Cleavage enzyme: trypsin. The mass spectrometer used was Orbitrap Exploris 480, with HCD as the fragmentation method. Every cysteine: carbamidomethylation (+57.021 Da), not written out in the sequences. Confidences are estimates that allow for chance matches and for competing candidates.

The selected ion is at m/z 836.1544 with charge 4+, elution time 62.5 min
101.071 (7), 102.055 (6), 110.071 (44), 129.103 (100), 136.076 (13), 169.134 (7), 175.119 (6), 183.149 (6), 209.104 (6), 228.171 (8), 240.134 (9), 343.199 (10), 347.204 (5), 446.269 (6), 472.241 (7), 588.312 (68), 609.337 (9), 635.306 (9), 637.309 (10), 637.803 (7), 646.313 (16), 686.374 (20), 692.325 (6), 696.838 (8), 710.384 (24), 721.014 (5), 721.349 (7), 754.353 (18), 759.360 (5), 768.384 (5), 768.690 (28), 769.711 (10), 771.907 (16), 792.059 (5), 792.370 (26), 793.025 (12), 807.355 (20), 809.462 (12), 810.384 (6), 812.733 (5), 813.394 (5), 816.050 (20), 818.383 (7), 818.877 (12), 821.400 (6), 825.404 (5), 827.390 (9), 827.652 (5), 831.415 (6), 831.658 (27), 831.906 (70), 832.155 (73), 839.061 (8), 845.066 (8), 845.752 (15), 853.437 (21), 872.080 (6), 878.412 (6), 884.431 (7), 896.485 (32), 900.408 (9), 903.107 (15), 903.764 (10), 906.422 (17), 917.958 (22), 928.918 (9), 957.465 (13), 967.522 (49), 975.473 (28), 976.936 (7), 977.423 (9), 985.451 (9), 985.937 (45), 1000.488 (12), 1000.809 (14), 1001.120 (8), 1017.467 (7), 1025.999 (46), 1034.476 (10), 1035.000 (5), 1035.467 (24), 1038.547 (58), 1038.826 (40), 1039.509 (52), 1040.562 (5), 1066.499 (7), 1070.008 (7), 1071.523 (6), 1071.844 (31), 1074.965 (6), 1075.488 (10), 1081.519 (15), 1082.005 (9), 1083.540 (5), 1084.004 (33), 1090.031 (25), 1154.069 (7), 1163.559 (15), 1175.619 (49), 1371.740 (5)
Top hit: KVDEYGN(+0.98)VEKQTDEYGNPVHAASVTYVATR
How sure: 99%
Could also be: none
Mods: deamidation on N7; Calculated mass: 3340.5848 Da; Precursor mass error: +1.1 ppm; Share of listed intensity explained: 78%; Backbone bonds with an ion: 28 of 29; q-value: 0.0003; Precursor neutral mass: 3340.588 Da; Order not fixed by the main ion series: A28-T29
Interpreted peaks:
101.07 imm. Q
102.06 imm. E
110.07 imm. H
136.08 imm. Y
175.12 y1
209.10 internal-HA
228.17 b2
343.20 b3
347.20 y3
446.27 y4
472.24 b4
588.31 y11^2+
609.34 y5
635.31 b5
637.31 b11-H2O^2+
637.80 b11-NH3^2+
646.31 b11^2+
686.37 y13^2+
692.33 b6
696.84 b12^2+
710.38 y6
754.35 b13^2+
768.69 b20^3+
769.71 y21^3+
771.91 y15^2+
792.37 b21^3+
807.36 b7
809.46 y7
812.73 y22^3+
816.05 b22^3+
818.88 b14^2+
831.66 precursor-H2O^4+
831.91 precursor-NH3^4+
832.16 precursor-NH3^4+ iso1
845.07 b23^3+
845.75 y23^3+
853.44 y16^2+
896.49 y8
900.41 b15^2+
903.11 y25^3+
906.42 b8
917.96 y17^2+
928.92 b16^2+
957.47 y26^3+
967.52 y9
975.47 y18^2+
976.94 b17-H2O^2+
977.42 b17-NH3^2+
985.94 b17^2+
1000.49 y27^3+
1017.47 b9-H2O
1026.00 y19^2+
1034.48 b18^2+
1035.47 b9
1038.55 y10
1038.83 y28^3+
1071.84 y29^3+
1075.49 b19-NH3^2+
1081.52 y20-NH3^2+
1084.00 b19^2+
1090.03 y20^2+
1154.07 y21^2+
1163.56 b10
1175.62 y11
1371.74 y13